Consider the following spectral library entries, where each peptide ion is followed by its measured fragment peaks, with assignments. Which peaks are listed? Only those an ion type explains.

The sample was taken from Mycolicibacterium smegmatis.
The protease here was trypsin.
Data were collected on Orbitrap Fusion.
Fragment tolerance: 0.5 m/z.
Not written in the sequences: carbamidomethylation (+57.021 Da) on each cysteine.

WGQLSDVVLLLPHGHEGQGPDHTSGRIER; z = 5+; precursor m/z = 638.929
159.08 58 immonium W
175.12 19 y1
216.18 23 a2
244.09 9 b2
344.20 18 a3 or b6++
372.18 20 b3
468.18 14 b4-NH3
478.34 37 y8++
485.40 15 b4
572.42 15 b5
624.26 47 y17+++
656.43 100 y18+++ or b18+++
705.53 33 y13++
769.74 29 y14++ or y21+++
866.87 17 y16++
935.56 12 y17++
984.41 73 b18++ or y18++
Match confidence: 99%

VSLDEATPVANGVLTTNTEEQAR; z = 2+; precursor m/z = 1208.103
159.05 29 a2
174.97 86 y1
187.15 31 b2
229.09 42 y2-NH3
415.27 75 b4
503.08 43 y4
516.29 45 a5
544.35 74 b5
597.19 42 b6-H2O
615.30 43 b6
632.27 100 y5
698.40 36 b7-H2O
733.39 39 y6
948.28 53 y8
1049.39 72 y9
1154.53 45 b12
1162.54 69 y10
1318.64 60 y12
Match confidence: 99%

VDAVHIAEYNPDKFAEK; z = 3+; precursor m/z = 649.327
129.11 41 y1-H2O
130.10 54 y1-NH3
136.09 87 immonium Y
147.14 32 y1
187.10 24 a2
215.00 72 b2
258.15 15 a3 or y2-H2O
276.13 27 y2
286.24 43 b3
347.16 35 y3
417.87 94 y7++
494.28 48 y4
495.21 17 y4 iso1
522.30 29 b5
556.27 13 y9++
607.34 21 a6
622.38 26 y5
635.39 36 b6
688.31 39 b7-H2O
706.46 32 b7
713.20 10 y12++
737.32 28 y6
781.47 40 y13++
834.42 100 y7
866.60 16 y15++
924.00 20 y16++
930.43 7 y8-H2O
948.43 18 y8
998.48 17 b9
1240.57 11 y10
1241.69 7 y10 iso1
1311.67 19 y11
1312.59 8 y11 iso1
1407.66 6 y12-NH3
Match confidence: 99%

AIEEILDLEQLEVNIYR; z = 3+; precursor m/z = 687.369
136.06 30 immonium Y
157.15 80 a2 or y1-H2O
175.13 62 y1
185.20 74 b2
226.19 14 y3++
338.37 40 y2
451.26 29 y3
556.22 23 b5
565.37 54 y4
664.44 65 y5
793.47 100 y6
794.45 32 y6 iso1
906.51 49 y7
1026.58 14 b9
1034.55 40 y8
1035.53 20 y8 iso1
Match confidence: 99%

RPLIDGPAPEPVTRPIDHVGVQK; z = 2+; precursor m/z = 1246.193
254.11 7 b2
374.36 4 y3
414.19 3 y4-NH3
431.19 3 y4
480.37 3 b4
530.36 3 y5
577.41 8 b5-H2O
595.40 100 b5
596.42 32 b5 iso1
652.47 2 b6
667.38 20 y6
668.39 7 y6 iso1
731.43 3 b7-H2O
764.41 2 y7-H2O
836.59 3 y15++
913.27 46 b17++
1046.48 4 b10
1148.65 4 y10
1237.63 45 prec-H2O++
1825.16 2 b17
Match confidence: 99%

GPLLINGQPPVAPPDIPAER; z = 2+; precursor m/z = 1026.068
155.02 20 b2
158.07 13 y1-NH3
175.12 38 y1
268.16 45 b3
353.27 17 a4
381.14 25 b4
472.25 30 y4
585.35 61 y5
586.43 21 y5 iso1
591.32 13 b6-NH3
775.34 14 b8-H2O
797.33 12 y7
894.50 44 y8
965.46 19 y9
1161.58 15 y11
1254.64 17 b13
1255.67 14 b13 iso1
1258.72 100 y12
1259.71 60 y12 iso1
Match confidence: 98%